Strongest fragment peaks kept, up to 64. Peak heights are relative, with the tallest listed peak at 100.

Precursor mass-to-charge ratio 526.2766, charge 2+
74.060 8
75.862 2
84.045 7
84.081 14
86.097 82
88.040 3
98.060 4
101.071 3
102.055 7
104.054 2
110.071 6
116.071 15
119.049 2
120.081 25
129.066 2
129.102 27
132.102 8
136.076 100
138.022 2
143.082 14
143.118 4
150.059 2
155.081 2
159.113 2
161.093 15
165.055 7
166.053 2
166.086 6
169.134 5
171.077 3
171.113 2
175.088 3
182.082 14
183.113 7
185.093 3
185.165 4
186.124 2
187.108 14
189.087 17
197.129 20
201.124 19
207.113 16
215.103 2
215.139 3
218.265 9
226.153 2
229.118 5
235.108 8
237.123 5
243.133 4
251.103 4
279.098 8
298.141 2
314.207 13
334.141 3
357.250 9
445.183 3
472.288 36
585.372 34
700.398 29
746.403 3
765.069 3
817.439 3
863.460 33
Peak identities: 74.060 [imm. T]; 86.097 [imm. L/I]; 88.040 [imm. D]; 132.102 [y1+]; 136.076 [imm. Y]; 161.093 [a2+]; 171.077 [b2-H2O+]; 189.087 [b2+]; 201.124 [y2-H2O+]; 229.118 [internal DL]; 251.103 [internal YD-CO]; 279.098 [internal YD]; 334.141 [b3-H2O+]; 472.288 [y4+]; 585.372 [y5+]; 700.398 [y6+]; 863.460 [y7+]
Candidates:
- STYDLPRSL: 0.99
Modified residues: none
Formula: C46H74N12O16
Explained intensity: 56%
Bonds covered: 5 of 8
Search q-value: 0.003
Protein's organism: Homo sapiens
Precursor neutral mass: 1050.539 Da
Order taken from the database: S1-T2, P6-S8

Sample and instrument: Taxon: Homo sapiens. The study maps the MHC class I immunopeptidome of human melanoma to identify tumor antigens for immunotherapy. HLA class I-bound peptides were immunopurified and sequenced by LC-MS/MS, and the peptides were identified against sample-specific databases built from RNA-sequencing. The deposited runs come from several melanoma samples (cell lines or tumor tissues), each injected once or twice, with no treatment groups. Proteolytic digestion was not part of the sample preparation. The measurements were made on orbitrap.